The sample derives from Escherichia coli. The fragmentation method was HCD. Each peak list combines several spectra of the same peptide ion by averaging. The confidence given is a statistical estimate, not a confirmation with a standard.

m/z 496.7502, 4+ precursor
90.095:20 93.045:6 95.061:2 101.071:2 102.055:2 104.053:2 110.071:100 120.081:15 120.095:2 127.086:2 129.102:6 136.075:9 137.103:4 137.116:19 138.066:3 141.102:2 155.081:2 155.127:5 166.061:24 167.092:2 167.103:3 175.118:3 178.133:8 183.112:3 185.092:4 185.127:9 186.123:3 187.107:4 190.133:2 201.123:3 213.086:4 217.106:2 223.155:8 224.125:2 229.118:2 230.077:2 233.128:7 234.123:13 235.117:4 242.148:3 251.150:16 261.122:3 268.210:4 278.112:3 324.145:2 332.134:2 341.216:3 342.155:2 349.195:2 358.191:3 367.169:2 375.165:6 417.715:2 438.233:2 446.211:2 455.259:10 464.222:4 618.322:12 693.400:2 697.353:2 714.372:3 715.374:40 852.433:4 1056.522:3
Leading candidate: IHPDK(+8)DVDGFHPYNVGR(+10) (99%)
Mods: a heavy SILAC label on K5 and a heavy SILAC label on R17
Matched intensity: 61%
Backbone bonds with an ion: 9 of 16
Protein match: Bifunctional protein FolD (folD, P24186)
Stretches of unproven order: I1-H2, P3-D8, G9-F10
Peak labels:
  110.071 immonium H
  120.081 immonium F
  136.075 immonium Y
  185.092 internal PD-CO
  185.127 y1
  213.086 internal PD
  223.155 a2
  233.128 internal PY-CO
  235.117 internal HP
  242.148 y2
  251.150 b2
  261.122 internal PY
  278.112 internal YN
  341.216 y3
  342.155 internal GFH
  349.195 internal PDK(+8)
  358.191 y6++
  367.169 internal DK(+8)D
  375.165 internal PYN
  438.233 y4-NH3
  455.259 y4
  464.222 internal PDK(+8)D
  618.322 y5
  715.374 y6
  852.433 y7
  1056.522 y9